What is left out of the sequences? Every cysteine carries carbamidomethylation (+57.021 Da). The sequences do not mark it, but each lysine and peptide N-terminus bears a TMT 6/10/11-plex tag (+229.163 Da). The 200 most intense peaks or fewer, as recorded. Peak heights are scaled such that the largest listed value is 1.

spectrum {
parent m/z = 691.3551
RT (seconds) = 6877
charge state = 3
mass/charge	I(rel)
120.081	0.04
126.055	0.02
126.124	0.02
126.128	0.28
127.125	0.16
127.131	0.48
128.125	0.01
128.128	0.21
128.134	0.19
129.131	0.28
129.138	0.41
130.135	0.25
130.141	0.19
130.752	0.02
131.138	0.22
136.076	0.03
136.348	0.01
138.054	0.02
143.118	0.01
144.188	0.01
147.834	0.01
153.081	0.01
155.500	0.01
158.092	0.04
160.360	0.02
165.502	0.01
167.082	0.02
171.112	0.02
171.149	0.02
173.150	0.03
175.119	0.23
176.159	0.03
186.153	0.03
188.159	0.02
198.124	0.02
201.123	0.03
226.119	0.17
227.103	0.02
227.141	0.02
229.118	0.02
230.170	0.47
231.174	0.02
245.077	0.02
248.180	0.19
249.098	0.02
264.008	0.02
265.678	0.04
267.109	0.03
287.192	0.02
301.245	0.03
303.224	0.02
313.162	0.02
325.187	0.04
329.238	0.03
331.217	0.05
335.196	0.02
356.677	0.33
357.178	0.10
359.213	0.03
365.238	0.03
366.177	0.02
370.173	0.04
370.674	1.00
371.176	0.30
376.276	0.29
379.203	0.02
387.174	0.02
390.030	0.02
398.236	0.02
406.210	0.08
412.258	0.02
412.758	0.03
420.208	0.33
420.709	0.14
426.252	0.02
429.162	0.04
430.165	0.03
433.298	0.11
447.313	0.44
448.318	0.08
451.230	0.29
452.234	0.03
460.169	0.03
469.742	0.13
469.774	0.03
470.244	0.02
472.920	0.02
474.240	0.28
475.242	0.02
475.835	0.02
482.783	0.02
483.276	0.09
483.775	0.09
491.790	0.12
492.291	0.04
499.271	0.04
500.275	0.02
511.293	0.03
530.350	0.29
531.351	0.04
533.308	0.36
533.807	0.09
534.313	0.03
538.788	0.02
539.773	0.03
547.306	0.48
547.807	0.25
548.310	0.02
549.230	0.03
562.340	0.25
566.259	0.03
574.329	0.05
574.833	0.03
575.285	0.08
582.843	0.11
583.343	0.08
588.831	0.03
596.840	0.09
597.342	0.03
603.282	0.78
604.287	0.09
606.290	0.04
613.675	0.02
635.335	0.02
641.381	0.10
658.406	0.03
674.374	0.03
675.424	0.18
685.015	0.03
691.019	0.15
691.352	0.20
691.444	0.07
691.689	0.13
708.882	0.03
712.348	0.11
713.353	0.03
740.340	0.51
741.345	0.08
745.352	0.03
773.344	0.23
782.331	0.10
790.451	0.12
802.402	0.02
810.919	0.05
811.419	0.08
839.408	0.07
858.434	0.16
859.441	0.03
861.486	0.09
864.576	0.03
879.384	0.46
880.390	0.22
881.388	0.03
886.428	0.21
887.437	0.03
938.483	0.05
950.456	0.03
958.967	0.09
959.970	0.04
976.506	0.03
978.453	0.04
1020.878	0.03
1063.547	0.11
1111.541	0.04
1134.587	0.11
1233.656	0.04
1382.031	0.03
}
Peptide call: EDEHVVASDADLDAK (confident, 99%)
Chemical formula: C82[13C]8H144N20[15N]2O33 | Calculated monoisotopic mass: 2071.0475 Da | Precursor mass error: -2.0 ppm | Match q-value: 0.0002 | Protein match: Islet cell autoantigen 1 (ICA1, Q05084) | Residues: 45-59 | Precursor neutral mass: 2071.043 Da | Order not shown by the fragments: none
Ion assignments: 370.674 b4(2+) | 603.282 b3 | 740.340 b4 | 127.131 reporter ion | 230.170 cleaved tag | 447.313 y2 | 129.138 reporter ion | 420.208 b5(2+) | 371.176 b4(2+) 13C | 376.276 y1 | 474.240 b2 | 126.128 reporter ion | 129.131 reporter ion | 130.135 reporter ion | 562.340 y3 | 131.138 reporter ion | 128.128 reporter ion | 691.352 precursor(3+) | 130.141 reporter ion | 128.134 reporter ion | 675.424 y4 | 127.125 reporter ion | 420.709 b5(2+) 13C | 469.742 b6(2+) | 691.689 precursor(3+) 13C | 790.451 y5 | 1063.547 y8 | 1134.587 y9 | 712.348 a4 | 861.486 y6 | 604.287 b3 13C | 811.419 a5 | 741.345 b4 13C | 448.318 y2 13C | 575.285 a3 | 839.408 b5 | 938.483 b6 | 331.217 a1 | 1233.656 y10 | 606.290 b9(2+) | 359.213 b1 | 976.506 y7 | 267.109 internal-EH | 539.773 b8-H2O(2+) | 201.123 internal-DL-CO | 713.353 a4 13C | 470.244 b6(2+) 13C | 231.174 cleaved tag 13C | 475.242 b2 13C | 366.177 internal-EHV | 245.077 internal-DE | 249.098 internal-EH-H2O | 126.124 reporter ion | 229.118 internal-DL | 171.112 internal-VA | 143.118 internal-VA-CO | 128.125 reporter ion

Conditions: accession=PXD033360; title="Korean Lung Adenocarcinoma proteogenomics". Species of origin: Homo sapiens. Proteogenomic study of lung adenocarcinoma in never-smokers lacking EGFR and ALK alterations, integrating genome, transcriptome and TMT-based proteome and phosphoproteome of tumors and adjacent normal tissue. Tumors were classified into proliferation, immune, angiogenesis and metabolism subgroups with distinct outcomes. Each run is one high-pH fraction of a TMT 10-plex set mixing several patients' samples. Experimental condition: material: lung tissue; clinical group: never-smoker lung adenocarcinoma without EGFR or ALK alteration; extract: tryptic peptides, high-pH reversed-phase fraction, global proteome; fraction: 21. Digestion enzyme: trypsin. Measured on Q Exactive (HCD).